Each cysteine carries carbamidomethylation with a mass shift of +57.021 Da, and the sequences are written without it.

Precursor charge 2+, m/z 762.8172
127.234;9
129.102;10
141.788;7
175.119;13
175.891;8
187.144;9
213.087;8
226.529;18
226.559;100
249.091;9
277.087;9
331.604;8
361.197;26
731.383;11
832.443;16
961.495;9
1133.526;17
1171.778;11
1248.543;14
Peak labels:
175.119,y1
361.197,y2
832.443,y7
1133.526,y10
1248.543,y11
277.087,b2
213.087,b2-CH4SO
249.091,a2
Sequence: M(+15.99)EDGDEAALTDWR
Conf.: 90%
Close rivals: none
Share of listed intensity explained: 36%; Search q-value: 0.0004; Protein: arginine--tRNA ligase (DAEQUDRAFT_725965, A0A165QVC7)

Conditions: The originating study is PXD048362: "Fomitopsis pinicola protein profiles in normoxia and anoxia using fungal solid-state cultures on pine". Taxon: Fomitopsis pinicola. The digesting enzyme was trypsin. The instrument in this experiment was Orbitrap Exploris 480.